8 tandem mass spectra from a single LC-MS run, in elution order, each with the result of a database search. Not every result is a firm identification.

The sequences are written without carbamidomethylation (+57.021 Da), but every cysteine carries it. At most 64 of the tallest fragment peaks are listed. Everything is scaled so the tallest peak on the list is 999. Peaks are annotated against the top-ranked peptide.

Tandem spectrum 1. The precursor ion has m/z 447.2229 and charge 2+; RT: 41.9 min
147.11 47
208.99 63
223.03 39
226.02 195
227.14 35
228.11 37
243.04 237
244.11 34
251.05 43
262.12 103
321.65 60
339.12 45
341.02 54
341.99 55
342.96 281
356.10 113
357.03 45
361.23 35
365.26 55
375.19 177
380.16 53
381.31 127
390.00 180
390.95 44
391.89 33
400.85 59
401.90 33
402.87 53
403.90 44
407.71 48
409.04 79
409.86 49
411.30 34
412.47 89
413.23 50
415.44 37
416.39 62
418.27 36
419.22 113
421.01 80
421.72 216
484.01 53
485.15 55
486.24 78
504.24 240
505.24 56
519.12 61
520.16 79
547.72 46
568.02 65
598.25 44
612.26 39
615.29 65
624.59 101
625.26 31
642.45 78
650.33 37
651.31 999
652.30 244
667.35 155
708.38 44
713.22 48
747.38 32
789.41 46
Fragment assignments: y1 = 147.11, y2 = 262.12, y3 = 375.19, y4 = 504.24, y5 = 651.31, b2 = 243.04, b4 = 519.12, b6 = 747.38, y4-H2O = 486.24, y6-H2O²⁺ = 381.31, b2-NH3 = 226.02, b5-NH3 = 615.29, b3 or y6²⁺ = 390.00, y4 M+1 = 505.24, y5 M+1 = 652.30
Peptide matches:
1. NQFELDK	0.90
Precursor error: +2.5 ppm | Observed mass: 892.431 Da

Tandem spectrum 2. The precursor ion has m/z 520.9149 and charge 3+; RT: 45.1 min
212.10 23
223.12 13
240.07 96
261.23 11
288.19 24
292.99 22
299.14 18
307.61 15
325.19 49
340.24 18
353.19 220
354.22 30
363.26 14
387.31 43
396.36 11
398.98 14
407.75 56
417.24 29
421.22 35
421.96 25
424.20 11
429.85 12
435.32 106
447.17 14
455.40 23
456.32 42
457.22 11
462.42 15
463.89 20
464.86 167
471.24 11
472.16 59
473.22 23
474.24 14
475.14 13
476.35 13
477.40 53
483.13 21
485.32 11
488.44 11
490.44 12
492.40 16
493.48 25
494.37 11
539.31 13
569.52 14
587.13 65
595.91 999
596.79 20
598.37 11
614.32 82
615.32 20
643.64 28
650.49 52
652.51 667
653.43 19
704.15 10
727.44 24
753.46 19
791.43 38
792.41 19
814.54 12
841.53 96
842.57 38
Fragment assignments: y4 = 477.40, y5 = 614.32, y6 = 727.44, y7²⁺ = 407.75, y8²⁺ = 464.86, y10²⁺ = 595.91, y11²⁺ = 652.51, y11³⁺ = 435.32, b2-H2O = 240.07, b3-H2O = 353.19
Peptide matches:
1. EQLFDNSIHNSEK	0.99
Precursor error: +0.8 ppm | Observed mass: 1559.723 Da

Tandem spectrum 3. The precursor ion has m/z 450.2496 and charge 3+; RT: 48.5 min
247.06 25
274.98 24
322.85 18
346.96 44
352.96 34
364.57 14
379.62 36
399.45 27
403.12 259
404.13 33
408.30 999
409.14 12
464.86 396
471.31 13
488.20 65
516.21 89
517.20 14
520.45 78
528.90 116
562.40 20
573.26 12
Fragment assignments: y6²⁺ = 379.62, y7²⁺ = 408.30, y8²⁺ = 464.86, y9²⁺ = 528.90, b3-H2O = 403.12, b4-H2O = 516.21, b4-H2O M+1 = 517.20
Peptide matches:
1. EYQIGNTVIRR	0.98
Precursor error: +0.8 ppm | Observed mass: 1347.727 Da

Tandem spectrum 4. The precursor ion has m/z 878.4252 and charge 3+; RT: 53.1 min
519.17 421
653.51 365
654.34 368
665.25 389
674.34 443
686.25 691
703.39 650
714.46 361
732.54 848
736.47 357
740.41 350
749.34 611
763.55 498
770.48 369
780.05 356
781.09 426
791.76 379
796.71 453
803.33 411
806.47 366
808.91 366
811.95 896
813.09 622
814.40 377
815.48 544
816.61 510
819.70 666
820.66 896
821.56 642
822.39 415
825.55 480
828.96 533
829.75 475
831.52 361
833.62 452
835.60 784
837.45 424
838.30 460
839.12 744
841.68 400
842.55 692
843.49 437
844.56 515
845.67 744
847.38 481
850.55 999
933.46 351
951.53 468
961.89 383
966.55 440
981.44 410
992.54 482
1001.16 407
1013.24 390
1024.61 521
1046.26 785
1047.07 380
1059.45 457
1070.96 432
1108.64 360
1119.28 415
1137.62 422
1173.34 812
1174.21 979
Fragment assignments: none made
Peptide matches: no confident match
Observed mass: 2632.254 Da

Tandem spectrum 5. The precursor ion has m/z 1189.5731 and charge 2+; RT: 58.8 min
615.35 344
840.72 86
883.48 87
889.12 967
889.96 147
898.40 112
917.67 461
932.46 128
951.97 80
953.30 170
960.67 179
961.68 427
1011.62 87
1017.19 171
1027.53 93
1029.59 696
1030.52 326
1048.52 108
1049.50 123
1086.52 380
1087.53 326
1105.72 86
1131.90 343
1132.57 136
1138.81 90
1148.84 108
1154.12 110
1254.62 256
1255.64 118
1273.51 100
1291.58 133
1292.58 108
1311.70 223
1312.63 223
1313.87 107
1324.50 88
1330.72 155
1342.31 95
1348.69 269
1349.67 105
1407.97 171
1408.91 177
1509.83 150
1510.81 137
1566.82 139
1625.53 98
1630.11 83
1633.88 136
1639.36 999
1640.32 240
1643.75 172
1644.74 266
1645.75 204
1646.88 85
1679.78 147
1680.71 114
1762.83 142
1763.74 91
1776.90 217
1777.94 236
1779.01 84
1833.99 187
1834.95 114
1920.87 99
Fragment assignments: none made
Peptide matches: unassigned
Observed mass: 2377.132 Da

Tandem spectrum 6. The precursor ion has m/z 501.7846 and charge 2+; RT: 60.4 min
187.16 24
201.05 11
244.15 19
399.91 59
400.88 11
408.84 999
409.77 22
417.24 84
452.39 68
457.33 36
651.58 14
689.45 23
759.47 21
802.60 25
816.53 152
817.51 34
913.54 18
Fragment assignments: y2 = 244.15, y7 = 816.53, y7²⁺ = 408.84, y8²⁺ = 452.39, b2 = 187.16, b7 = 759.47, y7-H2O²⁺ = 399.91, y7 M+1 = 817.51
Peptide matches:
1. VSPNTFLPK	0.75
Observed mass: 1001.555 Da

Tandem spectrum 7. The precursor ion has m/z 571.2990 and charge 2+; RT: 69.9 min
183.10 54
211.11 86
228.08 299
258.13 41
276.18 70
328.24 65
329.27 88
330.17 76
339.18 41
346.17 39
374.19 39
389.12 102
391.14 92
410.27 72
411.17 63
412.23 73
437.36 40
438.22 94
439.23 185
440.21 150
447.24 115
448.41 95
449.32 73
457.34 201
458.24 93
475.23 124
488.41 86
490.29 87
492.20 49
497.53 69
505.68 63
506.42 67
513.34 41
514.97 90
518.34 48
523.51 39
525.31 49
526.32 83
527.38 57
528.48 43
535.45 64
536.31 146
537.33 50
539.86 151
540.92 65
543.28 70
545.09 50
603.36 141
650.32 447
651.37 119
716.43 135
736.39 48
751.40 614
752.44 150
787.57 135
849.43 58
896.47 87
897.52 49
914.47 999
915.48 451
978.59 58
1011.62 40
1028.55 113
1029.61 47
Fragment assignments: y2 = 276.18, y3 = 389.12, y4 = 536.31, y5 = 650.32, y6 = 751.40, y7 = 914.47, y8 = 1028.55, y8²⁺ = 514.97, b2 = 228.08, b3 = 391.14, b4 = 492.20, y2-H2O = 258.13, y4-H2O = 518.34, y7-H2O = 896.47, b2-NH3 = 211.11, b3-NH3 = 374.19, b4-NH3 = 475.23, b6-NH3 = 736.39, b7-NH3 = 849.43, b8-NH3 = 978.59, y4 M+1 = 537.33, y5 M+1 = 651.37, y6 M+1 = 752.44, y7-H2O M+1 = 897.52, y7 M+1 = 915.48, y8 M+1 = 1029.61
Peptide matches:
1. LNYTNFIEK	0.99
Precursor error: +1.7 ppm | Observed mass: 1140.583 Da

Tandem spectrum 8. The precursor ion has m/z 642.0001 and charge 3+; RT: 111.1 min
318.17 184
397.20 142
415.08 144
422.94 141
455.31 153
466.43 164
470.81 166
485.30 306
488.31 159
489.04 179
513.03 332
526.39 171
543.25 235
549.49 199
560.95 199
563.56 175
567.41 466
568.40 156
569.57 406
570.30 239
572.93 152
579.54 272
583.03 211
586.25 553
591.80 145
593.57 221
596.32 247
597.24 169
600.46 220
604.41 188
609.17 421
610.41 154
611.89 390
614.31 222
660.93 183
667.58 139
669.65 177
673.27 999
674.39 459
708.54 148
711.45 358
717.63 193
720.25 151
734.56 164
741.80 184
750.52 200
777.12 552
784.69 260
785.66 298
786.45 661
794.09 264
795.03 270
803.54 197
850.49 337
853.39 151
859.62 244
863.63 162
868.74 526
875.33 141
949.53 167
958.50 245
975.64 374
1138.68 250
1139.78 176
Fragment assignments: y3 = 485.30, y4 = 586.25, y5 = 673.27, y6 = 786.45, y7 = 949.53, y13²⁺ = 795.03, y14²⁺ = 868.74, b9 = 975.64, b9²⁺ = 488.31, b10 = 1138.68, b14²⁺ = 794.09, b3-H2O = 318.17, b8-H2O²⁺ = 422.94, b10-H2O²⁺ = 560.95, b13-H2O²⁺ = 711.45, y5 M+1 = 674.39, b10 M+1 = 1139.78
Peptide matches:
1. TSFPTNTLLYLSTFYR	0.90
Precursor error: +0.3 ppm | Observed mass: 1922.978 Da

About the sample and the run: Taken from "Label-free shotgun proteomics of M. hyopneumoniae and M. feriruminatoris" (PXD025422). Species listed for the study: Mesomycoplasma hyopneumoniae 232 and Mycoplasma feriruminatoris. Whole-proteome label-free shotgun comparison of a slow-growing mycoplasma (M. hyopneumoniae) and a fast-growing one (M. feriruminatoris) to study proteome features linked to growth rate. Cells of each species were grown in their own medium, lysed with urea or SDS buffer, with two biological replicates per condition and species. Experimental condition: strain: 232; material: cells; medium: Hayflick medium without glucose with 0.5% sodium pyruvate; time: 48 h growth. Digestion: trypsin. MS2 spectra: CID, acquired on LTQ Orbitrap Velos. Expect fragment mass errors of up to 0.5 m/z.